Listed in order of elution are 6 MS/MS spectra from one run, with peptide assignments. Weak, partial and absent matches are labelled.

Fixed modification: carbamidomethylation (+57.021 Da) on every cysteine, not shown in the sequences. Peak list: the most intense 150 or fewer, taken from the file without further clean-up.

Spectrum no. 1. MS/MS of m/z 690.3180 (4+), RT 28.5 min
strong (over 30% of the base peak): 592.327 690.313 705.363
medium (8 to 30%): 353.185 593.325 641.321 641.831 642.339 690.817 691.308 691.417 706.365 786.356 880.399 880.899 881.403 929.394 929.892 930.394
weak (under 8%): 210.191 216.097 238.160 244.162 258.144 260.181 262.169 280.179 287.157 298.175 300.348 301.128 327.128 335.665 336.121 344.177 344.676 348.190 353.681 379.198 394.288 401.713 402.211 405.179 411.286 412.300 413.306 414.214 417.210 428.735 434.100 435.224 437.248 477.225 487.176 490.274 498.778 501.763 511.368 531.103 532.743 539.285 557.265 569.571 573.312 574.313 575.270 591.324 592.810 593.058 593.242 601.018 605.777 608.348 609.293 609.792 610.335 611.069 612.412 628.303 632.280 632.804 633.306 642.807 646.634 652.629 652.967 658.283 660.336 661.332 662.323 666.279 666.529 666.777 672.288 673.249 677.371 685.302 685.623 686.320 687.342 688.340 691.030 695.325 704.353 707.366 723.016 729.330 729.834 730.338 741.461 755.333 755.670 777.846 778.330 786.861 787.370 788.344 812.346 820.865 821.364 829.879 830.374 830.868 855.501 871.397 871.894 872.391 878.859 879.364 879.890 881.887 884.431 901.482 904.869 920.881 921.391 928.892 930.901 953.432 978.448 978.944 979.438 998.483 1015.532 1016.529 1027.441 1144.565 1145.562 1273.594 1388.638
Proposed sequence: R[+6.0201]PTETNPVTSNS[+79.9663]DEECNETVK[+4.0251]EK[+4.0251] (near certain, 98%)
Modifications: a heavy SILAC label on R1, phosphorylation on S12, a SILAC label on K21 and a SILAC label on K23
Precursor mass error: +3.0 ppm
Protein's organism: Homo sapiens
Ions assigned: y2 at 280.179; y3 at 412.300; y4 at 511.368; y5 at 612.412; y6 at 741.461; y7 at 855.501; y8 at 1015.532; y9 at 1144.565; y10 at 1273.594; y11 at 1388.638; y12^2 at 778.330; y14^2 at 878.859; y15^2 at 929.394; y17^2 at 1027.441; y17^3 at 685.302; b2 at 260.181; b4 at 490.274; b5 at 591.324; b6 at 705.363; b6^2 at 353.185; b7^2 at 401.713; b8 at 901.482; b9^2 at 501.763; y2-H2O at 262.169; y3-H2O at 394.288; y10-H2O^2 at 628.303; y11-NH3^2 at 686.320; y12-H3PO4^2 at 729.330; y13-H3PO4^2 at 786.356; y14-H3PO4^2 at 829.879; y15-H3PO4^2 at 880.399; y15-NH3^2 at 920.881; y17-H3PO4^2 at 978.448; b5-H2O at 573.312; b5-H2O^2 at 287.157; b6-H2O at 687.342; b6-NH3 at 688.340; b6-H2O^2 at 344.177; a6 at 677.371; p^4 at 690.313; int TN at 216.097; int PVT at 298.175; b6-H2O^2 isotope at 344.676; b7^2 isotope at 402.211; y3 isotope at 413.306; b5-H2O isotope at 574.313; b6 isotope at 706.365; b6 2nd isotope at 707.366; y12-H3PO4^2 isotope at 729.834; y12-H3PO4^2 2nd isotope at 730.338; y13-H3PO4^2 isotope at 786.861; y14-H3PO4^2 isotope at 830.374; y14-H3PO4^2 2nd isotope at 830.868; y14^2 isotope at 879.364; y15-H3PO4^2 isotope at 880.899; y15-H3PO4^2 2nd isotope at 881.403; y15^2 isotope at 929.892; y15^2 2nd isotope at 930.394; y15^2 3rd isotope at 930.901; y17-H3PO4^2 isotope at 978.944; y17-H3PO4^2 2nd isotope at 979.438; y8 isotope at 1016.529; y9 isotope at 1145.562

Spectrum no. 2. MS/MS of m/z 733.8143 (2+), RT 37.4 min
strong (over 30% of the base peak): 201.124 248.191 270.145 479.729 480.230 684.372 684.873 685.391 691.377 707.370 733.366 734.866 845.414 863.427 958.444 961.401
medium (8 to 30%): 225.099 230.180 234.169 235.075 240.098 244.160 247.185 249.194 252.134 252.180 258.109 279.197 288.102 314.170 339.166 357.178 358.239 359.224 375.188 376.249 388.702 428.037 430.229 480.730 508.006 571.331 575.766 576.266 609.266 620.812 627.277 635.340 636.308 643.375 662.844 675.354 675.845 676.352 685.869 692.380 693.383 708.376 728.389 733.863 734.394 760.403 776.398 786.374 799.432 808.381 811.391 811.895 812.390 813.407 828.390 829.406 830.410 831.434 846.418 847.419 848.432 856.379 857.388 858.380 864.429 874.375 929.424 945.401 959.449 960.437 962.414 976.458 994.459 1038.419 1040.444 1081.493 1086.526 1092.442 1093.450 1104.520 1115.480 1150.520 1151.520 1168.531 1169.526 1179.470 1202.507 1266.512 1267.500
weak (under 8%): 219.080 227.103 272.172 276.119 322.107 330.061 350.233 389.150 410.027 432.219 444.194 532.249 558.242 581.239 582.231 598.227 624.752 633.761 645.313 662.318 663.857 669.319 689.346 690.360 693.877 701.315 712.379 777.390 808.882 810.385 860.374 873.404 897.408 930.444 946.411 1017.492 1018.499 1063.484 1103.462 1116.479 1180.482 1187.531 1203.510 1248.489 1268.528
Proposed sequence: VTSSMSS[+79.9663]PSM[+15.9949]QPK[+4.0251] (near certain, 98%)
Modifications: phosphorylation on S7, oxidation on M10 and a SILAC label on K13
Precursor mass error: +0.6 ppm
Protein's organism: Homo sapiens
Ions assigned: y2 at 248.191; y3 at 376.249; y6 at 707.370; y7 at 874.375; y8 at 961.401; y9 at 1092.442; y10 at 1179.470; y11 at 1266.512; y11^2 at 633.761; b2 at 201.124; b4 at 375.188; y2-H2O at 230.180; y3-H2O at 358.239; y3-NH3 at 359.224; y6-CH4SO at 643.375; y7-H3PO4 at 776.398; y7-H3PO4^2 at 388.702; y8-H3PO4 at 863.427; y8-CH4SO at 897.408; y8-H3PO4^2 at 432.219; y9-H3PO4 at 994.459; y10-H3PO4 at 1081.493; y10-CH4SO at 1115.480; y10-H2O^2 at 581.239; y11-H3PO4 at 1168.531; y11-CH4SO at 1202.507; y11-H2O at 1248.489; y11-H2O^2 at 624.752; b3-H2O at 270.145; b4-H2O at 357.178; int TSS-H2O at 258.109; int TSS at 276.119; y2 isotope at 249.194; y6 isotope at 708.376; y8-H3PO4 isotope at 864.429; y9 isotope at 1093.450; y10-CH4SO isotope at 1116.479; y11-H3PO4 isotope at 1169.526; y10 isotope at 1180.482; y11-CH4SO isotope at 1203.510

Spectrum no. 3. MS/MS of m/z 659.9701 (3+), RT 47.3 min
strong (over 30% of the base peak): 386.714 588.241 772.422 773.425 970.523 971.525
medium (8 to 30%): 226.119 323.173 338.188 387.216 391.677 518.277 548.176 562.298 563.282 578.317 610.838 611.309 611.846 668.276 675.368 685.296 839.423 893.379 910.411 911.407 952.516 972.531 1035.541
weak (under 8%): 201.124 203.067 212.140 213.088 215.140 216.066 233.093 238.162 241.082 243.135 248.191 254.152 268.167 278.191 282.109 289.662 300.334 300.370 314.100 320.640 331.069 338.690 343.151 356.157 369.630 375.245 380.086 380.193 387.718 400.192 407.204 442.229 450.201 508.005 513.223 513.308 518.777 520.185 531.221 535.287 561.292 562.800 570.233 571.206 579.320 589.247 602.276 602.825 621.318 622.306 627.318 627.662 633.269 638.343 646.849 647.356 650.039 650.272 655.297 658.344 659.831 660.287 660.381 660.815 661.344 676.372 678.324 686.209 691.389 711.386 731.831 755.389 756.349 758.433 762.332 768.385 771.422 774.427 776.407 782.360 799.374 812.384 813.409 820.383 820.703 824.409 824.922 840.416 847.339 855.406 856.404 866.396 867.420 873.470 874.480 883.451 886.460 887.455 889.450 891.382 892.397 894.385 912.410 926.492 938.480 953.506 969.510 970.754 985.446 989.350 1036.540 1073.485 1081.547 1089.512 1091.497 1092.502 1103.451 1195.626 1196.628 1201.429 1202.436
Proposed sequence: YS[+79.9663]PSNGPPQPTPPPHYR[+6.0201] (very likely, 95%)
Modifications: phosphorylation on S2 and a heavy SILAC label on R17
Precursor mass error: +0.4 ppm
Protein's organism: Homo sapiens
Ions assigned: y4 at 578.317; y4^2 at 289.662; y5 at 675.368; y5^2 at 338.188; y6 at 772.422; y6^2 at 386.714; y7 at 873.470; y8 at 970.523; y10 at 1195.626; y11^2 at 646.849; b2 at 331.069; y4-NH3 at 561.292; y5-NH3 at 658.344; y6-NH3 at 755.389; y8-H2O at 952.516; y9-NH3 at 1081.547; b2-H3PO4 at 233.093; b5-H3PO4 at 531.221; b6-H3PO4 at 588.241; b7-H3PO4 at 685.296; b9-H3PO4 at 910.411; p-H3PO4^3 at 627.318; int PQ at 226.119; int PPQ at 323.173; int PSNG at 356.157; int GPPQ at 380.193; y5^2 isotope at 338.690; y6^2 isotope at 387.216; y6^2 2nd isotope at 387.718; y4 isotope at 579.320; b6-H3PO4 isotope at 589.247; y11^2 isotope at 647.356; y5 isotope at 676.372; y6 isotope at 773.425; y6 2nd isotope at 774.427; y7 isotope at 874.480; b9-H3PO4 isotope at 911.407; b9-H3PO4 2nd isotope at 912.410; y8 isotope at 971.525; y8 2nd isotope at 972.531; y10 isotope at 1196.628

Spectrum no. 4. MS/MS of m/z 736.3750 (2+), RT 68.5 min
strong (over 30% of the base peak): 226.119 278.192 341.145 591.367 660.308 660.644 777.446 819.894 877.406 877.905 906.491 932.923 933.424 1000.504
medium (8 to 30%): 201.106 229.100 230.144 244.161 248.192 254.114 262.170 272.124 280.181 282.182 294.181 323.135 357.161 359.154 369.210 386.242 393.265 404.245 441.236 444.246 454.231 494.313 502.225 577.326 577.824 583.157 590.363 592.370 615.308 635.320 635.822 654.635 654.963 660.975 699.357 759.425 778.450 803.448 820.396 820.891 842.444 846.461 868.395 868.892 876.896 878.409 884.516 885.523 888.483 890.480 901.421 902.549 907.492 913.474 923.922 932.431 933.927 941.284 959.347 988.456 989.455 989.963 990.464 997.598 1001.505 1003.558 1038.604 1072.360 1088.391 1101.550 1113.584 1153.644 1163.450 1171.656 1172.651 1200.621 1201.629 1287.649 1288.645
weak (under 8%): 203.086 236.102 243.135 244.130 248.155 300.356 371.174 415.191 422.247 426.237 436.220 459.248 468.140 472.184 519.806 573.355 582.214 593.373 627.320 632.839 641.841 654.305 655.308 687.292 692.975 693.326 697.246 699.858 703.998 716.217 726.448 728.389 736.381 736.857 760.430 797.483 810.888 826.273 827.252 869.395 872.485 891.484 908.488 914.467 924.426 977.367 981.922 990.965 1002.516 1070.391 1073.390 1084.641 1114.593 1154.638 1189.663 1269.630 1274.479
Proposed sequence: SPSSLSANIISS[+79.9663]PK[+4.0251] (likely, 75%) / SPSSLSANIIS[+79.9663]SPK[+4.0251] (long shot, 25%)
Localization is not certain.
Protein's organism: Homo sapiens
Ions assigned (first sequence): y2 at 248.192; y3 at 415.191; y4 at 502.225; y5 at 615.308; y6 at 728.389; y7 at 842.444; y8 at 913.474; y9 at 1000.504; y10 at 1113.584; y11 at 1200.621; y12 at 1287.649; b3 at 272.124; b4 at 359.154; y4-H3PO4 at 404.245; y12-H3PO4 at 1189.663; y12-H2O at 1269.630; y12-H2O^2 at 635.320; b3-H2O at 254.114; b4-H2O at 341.145; b5-H2O at 454.231; a3 at 244.130; y12-H2O^2 isotope at 635.822; y9 isotope at 1001.505; y9 2nd isotope at 1002.516; y10 isotope at 1114.593; y11 isotope at 1201.629; y12 isotope at 1288.645

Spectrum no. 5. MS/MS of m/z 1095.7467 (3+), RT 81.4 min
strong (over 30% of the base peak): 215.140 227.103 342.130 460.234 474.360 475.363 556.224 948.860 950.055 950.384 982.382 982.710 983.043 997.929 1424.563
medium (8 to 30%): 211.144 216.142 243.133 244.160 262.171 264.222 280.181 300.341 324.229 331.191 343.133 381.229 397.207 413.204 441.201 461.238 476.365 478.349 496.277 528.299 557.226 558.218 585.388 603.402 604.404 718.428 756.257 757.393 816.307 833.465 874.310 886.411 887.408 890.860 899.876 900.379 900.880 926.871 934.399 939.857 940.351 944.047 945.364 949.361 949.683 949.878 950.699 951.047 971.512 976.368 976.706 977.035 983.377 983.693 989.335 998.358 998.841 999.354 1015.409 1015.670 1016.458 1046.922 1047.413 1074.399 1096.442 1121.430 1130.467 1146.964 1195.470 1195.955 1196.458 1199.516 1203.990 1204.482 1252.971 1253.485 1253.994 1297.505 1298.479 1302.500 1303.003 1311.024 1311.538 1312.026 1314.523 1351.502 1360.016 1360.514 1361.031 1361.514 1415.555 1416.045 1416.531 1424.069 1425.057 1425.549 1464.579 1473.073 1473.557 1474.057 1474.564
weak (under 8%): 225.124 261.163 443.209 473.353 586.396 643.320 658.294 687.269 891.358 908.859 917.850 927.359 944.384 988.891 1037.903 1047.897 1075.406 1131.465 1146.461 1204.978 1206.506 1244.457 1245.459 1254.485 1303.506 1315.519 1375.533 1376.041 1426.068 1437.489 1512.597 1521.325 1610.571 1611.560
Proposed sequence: EIPEDVDMEEEK[+4.0251]ES[+79.9663]EDS[+79.9663]DEENDFTEK[+4.0251] (near certain, 99%)
Modifications: a SILAC label on K12, phosphorylation on S14, phosphorylation on S17 and a SILAC label on K26
Precursor mass error: +1.7 ppm
Protein's organism: Homo sapiens
Ions assigned: y2 at 280.181; y3 at 381.229; y4 at 528.299; y5 at 643.320; y7 at 886.411; y9 at 1130.467; y10 at 1297.505; y19^2 at 1244.457; y21^2 at 1351.502; b2 at 243.133; y2-H2O at 262.171; y10-H3PO4 at 1199.516; y11-H3PO4 at 1314.523; y13-H3PO4 at 1610.571; y15-H2O^2 at 976.368; y19-H3PO4^2 at 1195.470; y20-H3PO4^2 at 1252.971; y21-H3PO4^2 at 1302.500; y22-H3PO4^2 at 1360.016; y23-H3PO4^2 at 1424.563; y24-H3PO4^2 at 1473.073; b2-H2O at 225.124; a2 at 215.140; int PED at 342.130; int PEDV at 441.201; int PEDVD at 556.224; int PEDVDM at 687.269; a2 isotope at 216.142; int PED isotope at 343.133; int PEDVD isotope at 557.226; y7 isotope at 887.408; y9 isotope at 1131.465; y21-H3PO4^2 isotope at 1303.003; y21-H3PO4^2 2nd isotope at 1303.506; y11-H3PO4 isotope at 1315.519; y22-H3PO4^2 isotope at 1360.514; y23-H3PO4^2 isotope at 1425.057; y23-H3PO4^2 2nd isotope at 1425.549; y13-H3PO4 isotope at 1611.560

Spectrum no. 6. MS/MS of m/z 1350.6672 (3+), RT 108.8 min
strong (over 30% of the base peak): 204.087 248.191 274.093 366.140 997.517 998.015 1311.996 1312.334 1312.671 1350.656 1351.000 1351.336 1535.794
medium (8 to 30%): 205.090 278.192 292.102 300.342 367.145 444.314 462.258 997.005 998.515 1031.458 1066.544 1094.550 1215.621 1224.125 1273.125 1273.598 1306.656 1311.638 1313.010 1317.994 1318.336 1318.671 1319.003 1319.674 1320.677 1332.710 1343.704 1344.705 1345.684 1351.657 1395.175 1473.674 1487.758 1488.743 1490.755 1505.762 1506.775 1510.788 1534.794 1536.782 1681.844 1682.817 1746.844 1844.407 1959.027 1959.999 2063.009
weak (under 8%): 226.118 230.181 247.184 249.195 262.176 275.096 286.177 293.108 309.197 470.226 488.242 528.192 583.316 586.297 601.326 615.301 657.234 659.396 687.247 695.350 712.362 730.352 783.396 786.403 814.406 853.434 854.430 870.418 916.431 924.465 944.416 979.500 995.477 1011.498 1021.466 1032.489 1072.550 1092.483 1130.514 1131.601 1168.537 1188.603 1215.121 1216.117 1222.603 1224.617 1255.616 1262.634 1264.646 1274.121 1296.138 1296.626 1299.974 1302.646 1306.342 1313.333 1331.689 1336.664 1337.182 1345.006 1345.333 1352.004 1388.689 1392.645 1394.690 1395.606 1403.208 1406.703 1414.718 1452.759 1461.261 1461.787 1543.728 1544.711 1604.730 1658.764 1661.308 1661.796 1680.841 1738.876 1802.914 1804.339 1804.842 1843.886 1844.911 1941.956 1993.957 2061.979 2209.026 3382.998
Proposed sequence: SVVSDLEADDVK[+4.0251]GSVPLSSS[+79.9663]PPATHFPDETEITNPVPK[+4.0251] (likely, 65%) / SVVSDLEADDVK[+4.0251]GSVPLS[+79.9663]SSPPATHFPDETEITNPVPK[+4.0251] (long shot, 20%) / SVVSDLEADDVK[+4.0251]GSVPLSS[+79.9663]SPPATHFPDETEITNPVPK[+4.0251] (long shot, 15%)
Localization is not certain.
Protein's organism: Homo sapiens
Ions assigned (first sequence): y2 at 248.191; y4 at 444.314; y6 at 659.396; y10 at 1131.601; y12 at 1343.704; y13 at 1490.755; y14^2 at 814.406; y18^2 at 997.517; y23^2 at 1273.125; y26^2 at 1394.690; y35^3 at 1255.616; b3 at 286.177; b5 at 488.242; b6 at 601.326; b7 at 730.352; b9 at 916.431; b10 at 1031.458; b11 at 1130.514; b12 at 1262.634; b14 at 1406.703; b15 at 1505.762; b18 at 1802.914; b33^2 at 1746.844; y2-H2O at 230.181; y19-H3PO4 at 2063.009; y23-H3PO4^2 at 1224.125; y26-H3PO4^2 at 1345.684; y28-H3PO4^2 at 1461.261; b5-H2O at 470.226; b6-H2O at 583.316; b7-H2O at 712.362; b8-H2O at 783.396; b13-NH3 at 1302.646; b14-H2O at 1388.689; b14-NH3^2 at 695.350; b15-H2O at 1487.758; b15-NH3 at 1488.743; b20-H3PO4 at 1959.027; b35-NH3^2 at 1843.886; b37-NH3^2 at 1941.956; p-H3PO4^3 at 1317.994; p-NH3^3 at 1345.006; y2 isotope at 249.195; y18^2 isotope at 998.015; y18^2 2nd isotope at 998.515; y23-H3PO4^2 isotope at 1224.617; p-H3PO4^3 isotope at 1318.336; p-H3PO4^3 2nd isotope at 1318.671; p-H3PO4^3 3rd isotope at 1319.003; y12 isotope at 1344.705; p-NH3^3 isotope at 1345.333; b15 isotope at 1506.775

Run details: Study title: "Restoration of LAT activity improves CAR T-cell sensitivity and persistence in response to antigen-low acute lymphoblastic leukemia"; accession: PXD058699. The sample analysed here came from Homo sapiens. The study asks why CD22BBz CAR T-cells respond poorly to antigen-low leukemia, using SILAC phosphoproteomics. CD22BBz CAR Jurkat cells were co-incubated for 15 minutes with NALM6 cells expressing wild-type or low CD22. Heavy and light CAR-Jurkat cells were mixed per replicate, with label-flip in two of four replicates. Recorded for this sample: strain: Jurkat (CD22BBz CAR clone) co-incubated with NALM6; material: cells; time: 15 min co-incubation; extract: phosphopeptides (TiO2 and Fe-NTA enrichment); fraction: high pH fraction 6. Proteins were digested with trypsin. Acquisition details: instrument Q Exactive HF-X, fragmentation HCD.